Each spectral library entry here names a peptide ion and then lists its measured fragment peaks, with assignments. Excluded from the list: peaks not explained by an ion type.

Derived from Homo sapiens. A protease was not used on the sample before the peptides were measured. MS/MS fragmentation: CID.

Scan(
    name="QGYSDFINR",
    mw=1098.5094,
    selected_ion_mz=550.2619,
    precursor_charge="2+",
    mass_to_charge=[168.077, 175.119, 272.135, 289.161, 332.123, 349.149, 402.246, 418.172, 419.156, 436.182, 457.722, 533.194, 534.181, 664.335, 681.248, 751.373, 794.332, 907.397, 908.387, 914.435],
    h=[7.7, 8.7, 6.7, 26.2, 3.6, 2.8, 20.2, 3.2, 7.6, 9.0, 3.2, 100.0, 14.7, 17.5, 16.5, 27.4, 14.4, 3.0, 3.3, 25.0],
    ion=["b2-H2O", "y1", "y2-NH3", "y2", "b3-NH3", "b3", "y3", "b4-H2O", "b4-NH3", "b4", "y7++", "b5-H2O", "b5-NH3", "y5", "b6-NH3", "y6", "b7-NH3", "b8-H2O", "b8-NH3", "y7"]
)
Estimated confidence: confident, 99%

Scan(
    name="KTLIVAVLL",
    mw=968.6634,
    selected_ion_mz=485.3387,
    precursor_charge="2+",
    mass_to_charge=[245.185, 363.249, 415.291, 419.789, 456.317, 514.360, 555.384, 725.492, 838.574],
    h=[54.9, 6.6, 24.5, 39.1, 16.7, 14.7, 42.7, 100.0, 84.8],
    ion=["y2", "b7++", "y4", "b8++", "b4", "y5", "b5", "b7", "b8"]
)
Estimated confidence: confident, 99%

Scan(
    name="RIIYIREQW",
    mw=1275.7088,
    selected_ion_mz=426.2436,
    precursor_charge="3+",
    mass_to_charge=[136.075, 159.092, 205.097, 270.191, 330.214, 357.681, 383.275, 408.265, 439.212, 445.171, 462.198, 472.785, 527.810, 536.815, 546.339, 601.272, 618.298, 714.356, 731.382],
    h=[4.7, 3.3, 13.2, 1.8, 13.4, 4.1, 13.7, 14.0, 2.9, 1.7, 1.7, 5.4, 1.4, 100.0, 28.9, 19.4, 9.0, 5.2, 1.9],
    ion=["imm. Y", "imm. W", "y1", "b2", "b5++", "y5-NH3++", "b3", "b6++", "y6-NH3++", "y3-NH3", "y3", "b7++", "b8-H2O++", "b8++", "b4", "y4-NH3", "y4", "y5-NH3", "y5"]
)
Estimated confidence: confident, 99%

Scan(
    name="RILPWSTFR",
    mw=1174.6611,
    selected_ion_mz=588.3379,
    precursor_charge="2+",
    mass_to_charge=[175.118, 211.144, 253.165, 270.191, 284.138, 305.160, 322.187, 355.280, 366.248, 383.275, 423.231, 463.301, 510.264, 638.413, 649.380, 666.407, 696.345, 735.425, 753.437, 776.372, 793.397, 836.471, 854.484, 889.462, 906.480, 973.558, 984.535, 1001.554, 1019.563],
    h=[11.7, 4.4, 15.5, 5.4, 5.4, 13.8, 5.1, 13.9, 4.1, 39.6, 3.8, 3.7, 7.7, 13.8, 5.3, 42.4, 6.1, 6.3, 24.0, 20.3, 100.0, 12.0, 36.5, 5.2, 85.8, 25.3, 5.9, 50.9, 80.8],
    ion=["y1", "int LP", "b2-NH3", "b2", "int PW", "y2-NH3", "y2", "a3", "b3-NH3", "b3", "y3", "b4-NH3", "y4", "a5", "b5-NH3", "b5", "y5", "b6-H2O", "b6", "y6-NH3", "y6", "b7-H2O", "b7", "y7-NH3", "y7", "a8", "b8-NH3", "b8", "y8"]
)
Estimated confidence: confident, 99%